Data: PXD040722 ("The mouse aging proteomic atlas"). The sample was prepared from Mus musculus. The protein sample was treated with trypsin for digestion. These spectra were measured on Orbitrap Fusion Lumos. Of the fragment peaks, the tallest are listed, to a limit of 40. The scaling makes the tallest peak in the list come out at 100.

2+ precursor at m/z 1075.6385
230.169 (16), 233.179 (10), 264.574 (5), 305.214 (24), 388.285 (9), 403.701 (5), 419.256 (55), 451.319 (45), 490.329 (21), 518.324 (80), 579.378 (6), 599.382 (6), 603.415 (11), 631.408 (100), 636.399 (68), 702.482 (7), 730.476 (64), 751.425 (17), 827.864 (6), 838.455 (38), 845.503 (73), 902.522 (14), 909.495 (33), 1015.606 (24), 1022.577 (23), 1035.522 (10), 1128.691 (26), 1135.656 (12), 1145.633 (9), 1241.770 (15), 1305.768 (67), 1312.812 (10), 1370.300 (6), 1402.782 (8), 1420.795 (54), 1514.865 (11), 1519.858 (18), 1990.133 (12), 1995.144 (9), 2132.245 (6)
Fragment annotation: b3 631.408, b2 518.324, b5 845.503, y3 636.399, y10 1305.768, b4 730.476, b1 419.256, y11 1420.795, y1 451.319, y5 838.455, y6 909.495, b8 1128.691, tag ion 305.214, b7 1015.606, y7 1022.577, a2 490.329, y12 1519.858, y4 751.425, b9 1241.770, b6 902.522, y8 1135.656, b12 1514.865, a3 603.415, b10 1312.812, y11-18 1402.782, a4 702.482, y2 579.378
Assignment: [TMTpro]-NVIVN[Deamidated]GLILASDGQK[TMTpro], probability 0.99
Mods: a TMTpro tag on the N-terminus, deamidation on N5 and a TMTpro tag on K15
Molecular formula: C83[13C]14H166N20[15N]4O29
Protein: Isoleucine--tRNA ligase, cytoplasmic (Iars1, Q8BU30)
Residues: 586-600
Observed mass: 2149.262 Da